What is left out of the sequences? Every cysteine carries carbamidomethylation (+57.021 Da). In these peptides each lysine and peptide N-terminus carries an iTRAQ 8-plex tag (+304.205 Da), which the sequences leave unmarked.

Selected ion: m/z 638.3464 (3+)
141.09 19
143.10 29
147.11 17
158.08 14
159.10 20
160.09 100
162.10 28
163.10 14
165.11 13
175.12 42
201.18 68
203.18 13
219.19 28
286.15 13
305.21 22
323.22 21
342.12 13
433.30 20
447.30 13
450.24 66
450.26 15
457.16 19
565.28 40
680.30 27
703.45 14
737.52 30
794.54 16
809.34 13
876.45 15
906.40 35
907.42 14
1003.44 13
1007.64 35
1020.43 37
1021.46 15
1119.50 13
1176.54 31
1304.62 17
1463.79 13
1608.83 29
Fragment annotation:
m/z 175.12: y1
m/z 286.15: y2-NH3
m/z 305.21: tag ion
m/z 447.30: b3(2+)
m/z 450.24: y3
m/z 457.16: int. PEDD
m/z 565.28: y4
m/z 680.30: y5
m/z 737.52: b1
m/z 794.54: b2
m/z 809.34: y6
m/z 906.40: y7
m/z 1007.64: b4
m/z 1020.43: y8
m/z 1119.50: y9
m/z 1176.54: y10
m/z 1463.79: b8
Candidate: KGVNPEDDFQR (near certain, 99%)
Mods: only the fixed ones; Calculated mass: 1912.0264 Da; Precursor mass error: -4.7 ppm; Intensity explained: 46%; Species: Mus musculus; Neutral mass: 1912.017 Da; Order not shown by the fragments: F9-Q10

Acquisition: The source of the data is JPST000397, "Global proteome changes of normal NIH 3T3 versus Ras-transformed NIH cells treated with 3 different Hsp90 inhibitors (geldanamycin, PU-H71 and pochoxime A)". This sample is of Mus musculus origin. The digest was prepared with trypsin. Acquisition was done on TripleTOF 5600.